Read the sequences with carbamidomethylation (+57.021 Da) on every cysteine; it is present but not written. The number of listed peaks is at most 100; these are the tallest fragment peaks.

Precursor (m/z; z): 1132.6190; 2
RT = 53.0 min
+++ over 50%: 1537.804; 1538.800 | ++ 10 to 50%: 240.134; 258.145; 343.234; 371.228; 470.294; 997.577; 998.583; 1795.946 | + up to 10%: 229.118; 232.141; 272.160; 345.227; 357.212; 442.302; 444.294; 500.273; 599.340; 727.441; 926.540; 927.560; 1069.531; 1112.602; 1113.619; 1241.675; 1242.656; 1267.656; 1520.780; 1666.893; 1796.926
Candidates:
1. VTGLVEKPAQEDAPSNLAVIGR (high)
Modifications: none | Calculated monoisotopic mass: 2263.2172 Da | Precursor error: +2.8 ppm | Cleavages seen: 11 of 21 | Measured neutral mass: 2263.223 Da | Residues the ladder does not order: V1-G3, P8-E11, P14-A18, G21-R22
Marked peaks: 229.12: int. VE | 232.14: y_2 | 240.13: b_3-H2O | 258.15: b_3 | 272.16: int. TGL | 343.23: a_4 | 345.23: y_3 | 357.21: int. VEK | 371.23: b_4 | 442.30: a_5 | 444.29: y_4 | 470.29: b_5 | 599.34: b_6 | 727.44: b_7 | 926.54: y_9 | 997.58: y_10 | 998.58: y_10 isotope | 1112.60: y_11 | 1267.66: b_12 | 1520.78: y_15-NH3 | 1537.80: y_15

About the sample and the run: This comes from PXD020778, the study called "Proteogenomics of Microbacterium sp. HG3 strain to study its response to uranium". The specimen is from Microbacterium sp. Sample conditions: strain: HG3. Proteins were proteolysed with trypsin. Note that the instrument was Q Exactive HF.